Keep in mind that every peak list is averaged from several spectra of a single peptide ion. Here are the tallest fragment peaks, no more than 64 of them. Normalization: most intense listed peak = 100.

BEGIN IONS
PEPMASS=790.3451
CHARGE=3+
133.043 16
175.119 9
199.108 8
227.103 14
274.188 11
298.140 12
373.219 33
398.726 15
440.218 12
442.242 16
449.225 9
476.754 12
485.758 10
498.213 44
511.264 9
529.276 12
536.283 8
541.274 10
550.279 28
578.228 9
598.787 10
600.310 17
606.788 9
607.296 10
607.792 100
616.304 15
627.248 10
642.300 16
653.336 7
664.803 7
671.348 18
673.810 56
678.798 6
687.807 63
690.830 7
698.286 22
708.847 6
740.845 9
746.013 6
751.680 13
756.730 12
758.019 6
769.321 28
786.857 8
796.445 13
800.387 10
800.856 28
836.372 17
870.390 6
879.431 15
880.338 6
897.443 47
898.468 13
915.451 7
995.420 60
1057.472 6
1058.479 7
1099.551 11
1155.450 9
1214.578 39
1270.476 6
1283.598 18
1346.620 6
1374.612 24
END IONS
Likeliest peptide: [iTRAQ4plex]-K[iTRAQ4plex]SYESSEDC[Carbamidomethyl]PEAASS[Phospho]PTR
Confidence: strong, 90%
Also possible: [iTRAQ4plex]-K[iTRAQ4plex]SYESSEDC[Carbamidomethyl]PEAAS[Phospho]SPTR (very weak, 5%)
The fragments leave the site open.
Formula: C88[13C]6H150N25[15N]2O40PS; From protein: RNA demethylase ALKBH5 (Alkbh5, Q3TSG4); Residues whose order the peaks leave open: K1-E4, P10-E11, S14-S15, P16-T17
Peak annotations, assuming the first: 133.043 (immonium C(cam)), 175.119 (y1), 199.108 (PT internal), 227.103 (PE internal), 298.140 (PEA internal), 373.219 (y3), 398.726 (b4²⁺), 442.242 (b5²⁺), 449.225 (y9-H3PO4²⁺), 476.754 (b6-H2O²⁺), 485.758 (b6²⁺), 498.213 (y9²⁺), 529.276 (y5-H3PO4), 541.274 (b7-H2O²⁺), 550.279 (b7²⁺), 578.228 (y10²⁺), 598.787 (b8-H2O²⁺), 600.310 (y6-H3PO4), 607.792 (b8²⁺), 627.248 (y5), 671.348 (y7-H3PO4), 678.798 (b9-H2O²⁺), 687.807 (b9²⁺), 698.286 (y6), 769.321 (y7), 796.445 (b4), 800.387 (y8-H3PO4), 800.856 (b11²⁺), 836.372 (b12²⁺), 897.443 (y9-H3PO4), 995.420 (y9), 1057.472 (y10-H3PO4), 1058.479 (y10-H3PO4 M+1), 1099.551 (b7), 1155.450 (y10), 1214.578 (b8), 1270.476 (y11), 1346.620 (a9), 1374.612 (b9)

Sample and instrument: Sampled organism(s): Mus musculus. Fragmentation technique: HCD.